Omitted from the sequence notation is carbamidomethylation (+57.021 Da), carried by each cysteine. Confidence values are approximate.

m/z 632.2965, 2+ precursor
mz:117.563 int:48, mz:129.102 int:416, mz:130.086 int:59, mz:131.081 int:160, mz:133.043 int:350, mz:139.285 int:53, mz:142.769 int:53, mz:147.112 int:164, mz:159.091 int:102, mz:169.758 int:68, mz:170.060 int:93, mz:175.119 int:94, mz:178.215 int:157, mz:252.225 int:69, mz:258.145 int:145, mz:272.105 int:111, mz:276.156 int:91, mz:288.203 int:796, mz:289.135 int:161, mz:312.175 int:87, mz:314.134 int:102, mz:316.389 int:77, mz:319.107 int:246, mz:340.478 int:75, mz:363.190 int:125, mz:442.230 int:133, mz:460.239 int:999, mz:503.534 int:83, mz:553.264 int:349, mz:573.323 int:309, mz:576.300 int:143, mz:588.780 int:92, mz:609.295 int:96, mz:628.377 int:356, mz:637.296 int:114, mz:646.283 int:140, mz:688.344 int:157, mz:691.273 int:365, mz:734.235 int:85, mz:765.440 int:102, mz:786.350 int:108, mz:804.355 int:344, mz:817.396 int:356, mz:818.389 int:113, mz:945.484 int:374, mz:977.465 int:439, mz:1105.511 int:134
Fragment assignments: y1 +K at 147.11 | y2 +E at 276.16 | y3 +S at 363.19 | y4 +P at 460.24 | y5 +I at 573.32 | y6 +D at 688.34 | y7 +E at 817.40 | y8 +K at 945.48 | y9 +C at 1105.51 | y9++ at 553.26 | y10++ +A at 588.78 | b3 +SAC at 319.11 | b6 +KED at 691.27 | b7 +I at 804.36 | y1-H2O at 129.10 | y1-NH3 at 130.09 | y2-H2O at 258.15 | y4-H2O at 442.23 | b7-H2O at 786.35 | a2 at 131.08 | int(CK) at 289.14 | int(PSE) at 314.13 | Imm-C(cam) at 133.04
Hits:
* SACKEDIPSEK (99%)
Monoisotopic mass: 1262.5813 Da
Mass error: -2.2 ppm
From protein: Astrocytic phosphoprotein PEA-15 (PEA15, Q15121)
Protein's organism: Homo sapiens
Observed mass: 1262.578 Da
Order taken from the database: none

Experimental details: The sample under study is from Homo sapiens. Enzymatic digestion was performed using trypsin. MS instrument: Orbitrap Fusion Lumos.